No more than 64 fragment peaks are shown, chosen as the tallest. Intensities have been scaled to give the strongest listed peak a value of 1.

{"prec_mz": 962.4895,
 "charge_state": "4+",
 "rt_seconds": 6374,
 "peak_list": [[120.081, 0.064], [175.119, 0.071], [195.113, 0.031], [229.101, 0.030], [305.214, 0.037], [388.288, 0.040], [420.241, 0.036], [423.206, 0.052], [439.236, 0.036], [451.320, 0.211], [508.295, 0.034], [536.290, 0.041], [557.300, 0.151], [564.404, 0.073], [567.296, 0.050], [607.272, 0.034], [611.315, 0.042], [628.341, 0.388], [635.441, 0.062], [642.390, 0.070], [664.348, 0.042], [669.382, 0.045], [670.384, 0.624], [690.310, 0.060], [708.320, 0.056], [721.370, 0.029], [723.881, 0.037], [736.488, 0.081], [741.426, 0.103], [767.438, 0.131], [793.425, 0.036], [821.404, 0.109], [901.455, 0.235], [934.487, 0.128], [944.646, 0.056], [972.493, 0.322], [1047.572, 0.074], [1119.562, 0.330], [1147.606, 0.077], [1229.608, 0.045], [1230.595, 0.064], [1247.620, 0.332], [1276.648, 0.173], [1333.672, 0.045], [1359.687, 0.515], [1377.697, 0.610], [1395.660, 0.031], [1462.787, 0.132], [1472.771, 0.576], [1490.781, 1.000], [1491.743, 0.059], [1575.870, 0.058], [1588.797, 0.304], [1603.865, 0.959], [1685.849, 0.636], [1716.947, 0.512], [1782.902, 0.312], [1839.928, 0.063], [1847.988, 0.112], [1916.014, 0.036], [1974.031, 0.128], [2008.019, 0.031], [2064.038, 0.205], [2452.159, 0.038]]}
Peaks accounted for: [(175.119, "y1 +R"), (628.341, "y5"), (741.426, "y6 +L"), (901.455, "y7 +C[Carbamidomethyl]"), (972.493, "y8 +A"), (1119.562, "y9 +F"), (1247.620, "y10 +Q"), (1491.743, "y12 +MI"), (1588.797, "y13 +P"), (1685.849, "y14 +P"), (1782.902, "y15 +P"), (1839.928, "y16 +G"), (420.241, "b1 +[TMTpro]-D"), (557.300, "b2 +H"), (670.384, "b3 +L"), (767.438, "b4 +P"), (1147.606, "b8"), (1276.648, "b9 +E"), (1377.697, "b10 +T"), (1490.781, "b11 +L"), (1603.865, "b12 +I"), (1716.947, "b13 +L"), (1847.988, "b14 +M"), (2008.019, "b15 +C[Carbamidomethyl]"), (611.315, "y5-NH3"), (1229.608, "y10-H2O"), (1230.595, "y10-NH3"), (1359.687, "b10-H2O"), (1472.771, "b11-H2O"), (793.425, "b12-H2O^2"), (642.390, "a3"), (1462.787, "a11"), (1575.870, "a12"), (195.113, "int(PP)"), (229.101, "int(PM)"), (423.206, "int(PPPM)"), (439.236, "int(PPMI)"), (536.290, "int(PPPMI)"), (567.296, "int(PPMIQ)"), (607.272, "int(PPPGEE)"), (664.348, "int(PPPMIQ)"), (120.081, "F immonium"), (305.214, "whole tag")]
Best candidate: [TMTpro]-DHLPPPGEETLILMC[Carbamidomethyl]GPPPMIQFAC[Carbamidomethyl]LPNLER
P(correct): 99%
Modified residues: a TMTpro tag on the N-terminus, carbamidomethylation on C15 and carbamidomethylation on C25
Formula: C165[13C]7H273N41[15N]2O48S4
Bond coverage: 23 of 30
Taxon: Rattus norvegicus
Observed mass: 3845.929 Da

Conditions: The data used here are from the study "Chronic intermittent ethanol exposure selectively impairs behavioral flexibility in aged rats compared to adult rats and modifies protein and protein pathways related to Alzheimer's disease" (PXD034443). The sample was taken from Rattus norvegicus. The enzyme used for digestion was trypsin. The experiment used Q Exactive HF as its mass spectrometer.